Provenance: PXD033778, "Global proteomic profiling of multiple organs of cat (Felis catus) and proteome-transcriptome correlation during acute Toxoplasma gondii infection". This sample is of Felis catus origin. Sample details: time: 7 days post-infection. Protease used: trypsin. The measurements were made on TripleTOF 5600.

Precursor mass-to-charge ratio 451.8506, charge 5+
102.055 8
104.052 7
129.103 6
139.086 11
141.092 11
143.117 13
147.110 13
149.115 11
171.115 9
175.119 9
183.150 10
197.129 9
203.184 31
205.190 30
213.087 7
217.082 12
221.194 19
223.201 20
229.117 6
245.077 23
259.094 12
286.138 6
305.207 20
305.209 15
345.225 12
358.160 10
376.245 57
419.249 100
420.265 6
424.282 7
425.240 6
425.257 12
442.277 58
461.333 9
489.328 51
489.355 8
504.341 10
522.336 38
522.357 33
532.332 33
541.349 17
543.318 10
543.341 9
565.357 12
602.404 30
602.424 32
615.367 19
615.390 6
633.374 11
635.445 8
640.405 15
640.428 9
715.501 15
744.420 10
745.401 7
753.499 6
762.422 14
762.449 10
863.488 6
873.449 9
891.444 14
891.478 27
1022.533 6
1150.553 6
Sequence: [+304.2054]-NLTEEMAGLDEIIAK[+304.2054]
ID confidence: 99%
Elemental formula: C84[13C]14H167N23[15N]2O32S
Calculated monoisotopic mass: 2254.2340 Da
Mass error: -7.7 ppm
Intensity explained: 29%
Source protein: Myosin-7 (MYH7, A0ABI7YM36)
Position in protein: 977-991
Neutral mass: 2254.217 Da
Order taken from the database: T3-E4, A7-G8, L9-I12, A14-K15
Annotation: imm E (102.055) | imm M (104.052) | internal GLD (286.138) | internal LDE (358.160) | b1 (419.249) | a2 (504.341) | y2 (522.357) | b2 (532.332) | b3-H2O (615.367) | y3 (635.445) | b4-H2O (744.420) | b4-NH3 (745.401) | b4 (762.422) | b5-H2O (873.449) | b5 (891.478) | b6 (1022.533) | b8 (1150.553)